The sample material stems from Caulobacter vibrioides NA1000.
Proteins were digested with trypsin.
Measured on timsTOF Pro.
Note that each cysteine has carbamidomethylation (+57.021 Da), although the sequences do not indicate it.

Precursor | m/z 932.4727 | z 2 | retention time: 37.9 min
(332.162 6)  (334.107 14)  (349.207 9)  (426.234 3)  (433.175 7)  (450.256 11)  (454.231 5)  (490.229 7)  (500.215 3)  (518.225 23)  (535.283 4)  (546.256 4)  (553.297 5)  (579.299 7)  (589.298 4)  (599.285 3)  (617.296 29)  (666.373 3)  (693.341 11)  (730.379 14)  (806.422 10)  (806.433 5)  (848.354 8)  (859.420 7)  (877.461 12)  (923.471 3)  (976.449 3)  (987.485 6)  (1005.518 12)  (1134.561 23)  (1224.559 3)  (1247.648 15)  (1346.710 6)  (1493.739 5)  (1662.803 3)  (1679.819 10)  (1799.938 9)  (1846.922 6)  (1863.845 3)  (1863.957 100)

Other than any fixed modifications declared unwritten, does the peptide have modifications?
Reportable modification: yes; oxidation on M3.

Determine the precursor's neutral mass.
The expression (m/z − 1.00728) × 2 evaluates to 1862.931 Da.

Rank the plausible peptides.
ALM[+15.9949]GEVIEQALNETTTK
Est. probability: 99%

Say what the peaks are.
332.162 is b3 | 334.107 is int. M[+15.9949]GE | 349.207 is y3 | 433.175 is int. M[+15.9949]GEV | 450.256 is y4 | 454.231 is b5-CH4SO | 490.229 is a5 | 500.215 is b5-H2O | 518.225 is b5 | 553.297 is b6-CH4SO | 579.299 is y5 | 589.298 is a6 | 599.285 is b6-H2O | 617.296 is b6 | 693.341 is y6 | 730.379 is b7 | 806.422 is y7 | 859.420 is b8 | 877.461 is y8 | 923.471 is precursor-H2O 2+ | 987.485 is b9 | 1005.518 is y9 | 1134.561 is y10 | 1247.648 is y11 | 1346.710 is y12 | 1662.803 is y15-NH3 | 1679.819 is y15

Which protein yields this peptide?
Trigger factor (tig, B8GX17), residues 61 to 77.